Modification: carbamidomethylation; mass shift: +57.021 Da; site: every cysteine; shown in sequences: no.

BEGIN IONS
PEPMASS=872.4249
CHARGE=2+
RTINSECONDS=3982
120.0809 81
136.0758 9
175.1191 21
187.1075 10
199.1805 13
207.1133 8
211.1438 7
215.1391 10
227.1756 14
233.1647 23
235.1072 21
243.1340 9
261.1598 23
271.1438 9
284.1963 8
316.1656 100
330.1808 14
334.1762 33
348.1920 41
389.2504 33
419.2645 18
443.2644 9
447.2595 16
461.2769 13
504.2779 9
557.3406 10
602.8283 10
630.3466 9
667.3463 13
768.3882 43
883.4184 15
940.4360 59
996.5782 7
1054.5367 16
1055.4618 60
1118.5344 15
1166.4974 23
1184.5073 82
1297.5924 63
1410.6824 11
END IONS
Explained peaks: F immonium = 120.0809 | Y immonium = 136.0758 | y1 = 175.1191 | b2 = 187.1075 | internal-LL-CO = 199.1805 | internal-SF-CO = 207.1133 | internal-TL = 215.1391 | internal-LL = 227.1756 | internal-FL-CO = 233.1647 | internal-SF = 235.1072 | internal-LE = 243.1340 | internal-FL = 261.1598 | b3-H2O = 316.1656 | internal-SFL-H2O = 330.1808 | b3 = 334.1762 | internal-SFL = 348.1920 | y3 = 389.2504 | a4 = 419.2645 | b4 = 447.2595 | internal-SFLL = 461.2769 | y4 = 504.2779 | y5 = 667.3463 | y6 = 768.3882 | y7 = 883.4184 | y8 = 940.4360 | y9 = 1055.4618 | y10-H2O = 1166.4974 | y10 = 1184.5073 | y11 = 1297.5924 | y12 = 1410.6824
Call: VSFLLEDGDTYDTLR, 99%
Modified residues: none
Monoisotopic mass: 1742.8363 Da
Precursor error: -0.6 ppm
Matched intensity: 90%
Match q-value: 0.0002
Neutral mass: 1742.835 Da

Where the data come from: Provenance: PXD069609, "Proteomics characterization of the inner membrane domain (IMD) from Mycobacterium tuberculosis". The sample under study is from Mycobacterium tuberculosis TBR27. Sample details: material: inner membrane domain fraction; medium: Middlebrook 7H9 with OADC. Digest: trypsin. Acquisition instrument: Q Exactive.